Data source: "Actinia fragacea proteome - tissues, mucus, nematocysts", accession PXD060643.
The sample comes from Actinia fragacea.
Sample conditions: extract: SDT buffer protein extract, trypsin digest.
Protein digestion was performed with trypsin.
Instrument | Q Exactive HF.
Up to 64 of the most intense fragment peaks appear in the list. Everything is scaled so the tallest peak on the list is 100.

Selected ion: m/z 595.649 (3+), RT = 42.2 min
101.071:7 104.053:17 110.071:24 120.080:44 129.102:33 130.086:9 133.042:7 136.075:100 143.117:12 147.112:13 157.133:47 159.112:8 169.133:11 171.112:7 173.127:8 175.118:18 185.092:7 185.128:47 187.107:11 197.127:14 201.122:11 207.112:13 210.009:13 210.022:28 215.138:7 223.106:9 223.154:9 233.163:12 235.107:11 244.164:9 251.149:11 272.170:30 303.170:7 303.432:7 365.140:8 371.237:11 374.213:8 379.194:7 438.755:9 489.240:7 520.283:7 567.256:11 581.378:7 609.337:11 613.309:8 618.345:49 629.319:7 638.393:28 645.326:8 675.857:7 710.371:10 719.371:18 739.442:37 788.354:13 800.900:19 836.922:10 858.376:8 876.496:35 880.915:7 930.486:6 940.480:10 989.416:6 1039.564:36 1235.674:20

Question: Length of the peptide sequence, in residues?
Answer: A total of 16 residues.

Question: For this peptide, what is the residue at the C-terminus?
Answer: Arginine (R)

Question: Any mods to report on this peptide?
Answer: The answer is no.

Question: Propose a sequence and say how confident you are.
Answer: IAYSDPVYHTGPLPVR, firm, 99%

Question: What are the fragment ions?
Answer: 136.08 = immonium Y, 618.35 = y11++, 185.13 = b2, 157.13 = a2, 739.44 = y7, 1039.56 = y9, 876.50 = y8, 638.39 = y6, 110.07 = immonium H, 1235.67 = y11, 800.90 = y14++, 175.12 = y1, 719.37 = y13++, 197.13 = internal-PV, 207.11 = internal-AY-CO, 371.24 = y3, 169.13 = internal-PV-CO, 235.11 = internal-AY, 609.34 = y11-H2O++, 710.37 = y13-H2O++, 438.76 = y8++, 520.28 = y9++, 675.86 = y12++, 581.38 = y5

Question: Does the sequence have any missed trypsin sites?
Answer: No, none.